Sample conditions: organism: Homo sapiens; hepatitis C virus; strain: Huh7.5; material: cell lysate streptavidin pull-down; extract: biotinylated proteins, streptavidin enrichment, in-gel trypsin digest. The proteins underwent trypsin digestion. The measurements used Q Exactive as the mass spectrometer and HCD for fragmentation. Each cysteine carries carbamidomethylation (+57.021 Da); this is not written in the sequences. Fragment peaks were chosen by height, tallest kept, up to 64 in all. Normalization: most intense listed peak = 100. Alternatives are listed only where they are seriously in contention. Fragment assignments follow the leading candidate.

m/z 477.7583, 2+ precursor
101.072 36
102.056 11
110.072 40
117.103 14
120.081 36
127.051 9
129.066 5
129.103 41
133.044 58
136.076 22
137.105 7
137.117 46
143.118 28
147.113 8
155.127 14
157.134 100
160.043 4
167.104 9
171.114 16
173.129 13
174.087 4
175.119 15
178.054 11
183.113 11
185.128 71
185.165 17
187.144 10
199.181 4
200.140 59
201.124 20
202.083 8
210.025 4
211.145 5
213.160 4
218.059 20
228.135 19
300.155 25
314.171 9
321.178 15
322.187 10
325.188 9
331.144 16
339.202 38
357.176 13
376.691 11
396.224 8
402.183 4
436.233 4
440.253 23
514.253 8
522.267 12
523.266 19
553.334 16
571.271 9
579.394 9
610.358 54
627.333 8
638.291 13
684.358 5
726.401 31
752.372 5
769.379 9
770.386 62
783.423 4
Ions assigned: 339.202 [y3 +PGR[Label:13C(6)15N(4)]], 440.253 [y4 +T], 553.334 [y5 +L], 610.358 [y6 +G], 185.128 [b2 +AI], 402.183 [b4 +CG], 770.386 [b8], 376.691 [y7-H2O++], 752.372 [b8-H2O], 157.134 [a2], 331.144 [internal-ICG], 133.044 [imm. C(cam)]
Top hit: AICGLTPGR[Label:13C(6)15N(4)]
Reliability: 99%
Molecular formula: C33[13C]6H69N9[15N]4O12S | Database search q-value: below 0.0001 | From protein: Kinesin-like protein KIF23 (KIF23, Q02241) | Protein positions: 445-453 | Measured neutral mass: 953.502 Da | Order taken from the database: A1-I2, P7-G8